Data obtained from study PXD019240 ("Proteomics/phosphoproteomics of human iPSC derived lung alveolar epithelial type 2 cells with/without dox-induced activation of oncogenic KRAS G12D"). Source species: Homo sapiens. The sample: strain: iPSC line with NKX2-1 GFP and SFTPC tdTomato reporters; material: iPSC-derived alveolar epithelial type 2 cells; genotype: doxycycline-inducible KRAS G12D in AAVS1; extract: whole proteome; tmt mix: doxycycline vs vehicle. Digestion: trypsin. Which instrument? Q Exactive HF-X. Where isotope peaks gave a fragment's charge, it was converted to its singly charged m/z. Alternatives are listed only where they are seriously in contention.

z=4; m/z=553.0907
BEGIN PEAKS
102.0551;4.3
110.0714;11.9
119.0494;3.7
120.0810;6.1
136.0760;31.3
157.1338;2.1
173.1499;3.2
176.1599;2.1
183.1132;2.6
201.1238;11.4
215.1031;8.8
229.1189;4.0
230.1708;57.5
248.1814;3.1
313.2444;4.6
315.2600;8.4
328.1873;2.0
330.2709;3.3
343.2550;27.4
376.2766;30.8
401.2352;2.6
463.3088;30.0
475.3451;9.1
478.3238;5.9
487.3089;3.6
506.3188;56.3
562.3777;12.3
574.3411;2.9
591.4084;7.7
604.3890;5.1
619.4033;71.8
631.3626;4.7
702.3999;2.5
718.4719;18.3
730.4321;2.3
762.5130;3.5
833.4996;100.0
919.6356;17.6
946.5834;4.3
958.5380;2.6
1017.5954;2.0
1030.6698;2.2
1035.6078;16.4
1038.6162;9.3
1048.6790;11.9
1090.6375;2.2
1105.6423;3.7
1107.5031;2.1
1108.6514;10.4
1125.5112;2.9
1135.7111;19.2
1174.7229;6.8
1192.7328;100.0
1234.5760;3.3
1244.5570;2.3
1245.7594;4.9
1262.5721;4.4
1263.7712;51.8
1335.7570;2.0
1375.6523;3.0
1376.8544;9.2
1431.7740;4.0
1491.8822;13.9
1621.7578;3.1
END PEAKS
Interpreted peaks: 376.2766 = y1, 463.3088 = y2, 562.3777 = y3, 919.6356 = y4, 1048.6790 = y5, 1135.7111 = y6, 1192.7328 = y7, 1263.7712 = y8, 1376.8544 = y9, 1491.8822 = y10, 343.2550 = b1, 506.3188 = b2, 619.4033 = b3, 718.4719 = b4, 833.4996 = b5, 946.5834 = b6, 1030.6698 = y5-H2O, 1174.7229 = y7-H2O, 1245.7594 = y8-H2O, 315.2600 = a1, 478.3238 = a2, 591.4084 = a3, 201.1238 = internal-DL-CO, 215.1031 = internal-VD, 229.1189 = internal-DL, 328.1873 = internal-LVD, 487.3089 = internal-EK(+229.16), 574.3411 = internal-SEK(+229.16), 631.3626 = internal-GSEK(+229.16), 102.0551 = immonium E, 136.0760 = immonium Y, 230.1708 = intact tag
Top hit: (+229.16)-LYLVDLAGSEK(+229.16)VSK(+229.16)
Probability: 0.99
Elemental formula: C93[13C]12H176N19[15N]3O28
Theoretical neutral mass: 2208.3338 Da
Matched intensity: 84%
Bond coverage: 13 of 13
Residues the ladder does not order: none